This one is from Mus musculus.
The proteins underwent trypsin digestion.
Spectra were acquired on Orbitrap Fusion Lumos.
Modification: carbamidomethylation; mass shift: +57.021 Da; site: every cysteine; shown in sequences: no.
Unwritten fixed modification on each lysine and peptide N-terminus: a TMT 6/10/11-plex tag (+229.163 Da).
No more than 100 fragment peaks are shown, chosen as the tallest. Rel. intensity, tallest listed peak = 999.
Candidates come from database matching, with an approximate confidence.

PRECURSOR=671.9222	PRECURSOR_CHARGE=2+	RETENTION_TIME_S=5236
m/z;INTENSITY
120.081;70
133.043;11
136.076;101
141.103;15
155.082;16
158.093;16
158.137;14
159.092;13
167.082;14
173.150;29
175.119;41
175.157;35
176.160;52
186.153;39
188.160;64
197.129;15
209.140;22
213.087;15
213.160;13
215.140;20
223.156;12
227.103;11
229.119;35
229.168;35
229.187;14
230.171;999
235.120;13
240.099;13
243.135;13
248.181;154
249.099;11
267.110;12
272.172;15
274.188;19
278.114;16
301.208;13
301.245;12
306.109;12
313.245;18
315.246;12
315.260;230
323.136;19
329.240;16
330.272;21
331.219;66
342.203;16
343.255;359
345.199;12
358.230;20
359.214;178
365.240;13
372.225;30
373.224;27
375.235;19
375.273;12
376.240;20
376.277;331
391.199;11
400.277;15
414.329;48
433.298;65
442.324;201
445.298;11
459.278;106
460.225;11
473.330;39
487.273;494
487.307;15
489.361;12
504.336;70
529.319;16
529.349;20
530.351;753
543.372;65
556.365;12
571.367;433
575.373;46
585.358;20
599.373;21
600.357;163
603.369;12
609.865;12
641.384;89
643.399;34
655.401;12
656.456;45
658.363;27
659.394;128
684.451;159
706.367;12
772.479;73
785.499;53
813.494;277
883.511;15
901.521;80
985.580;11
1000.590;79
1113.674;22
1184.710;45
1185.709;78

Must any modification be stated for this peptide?
None.

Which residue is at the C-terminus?
Lysine (K).

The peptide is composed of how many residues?
The peptide has 8 residues.

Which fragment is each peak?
{"y1": 376.277, "y2": 433.298, "y3": 530.351, "y4": 659.394, "y5": 772.479, "y6": 901.521, "y7": 1000.590, "b1": 343.255, "b2": 442.324, "b3": 571.367, "b4": 684.451, "b5": 813.494, "y4-H2O": 641.384, "y6-H2O": 883.511, "a1": 315.260, "a2": 414.329, "a3": 543.372, "a4": 656.456, "a5": 785.499, "int. PG": 155.082, "int. EI-CO": 215.140, "int. EP": 227.103, "int. VE": 229.119, "int. EI": 243.135, "int. VEI": 342.203, "intact tag": 230.171}

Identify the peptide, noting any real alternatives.
LVEIEPGK
Confidence: high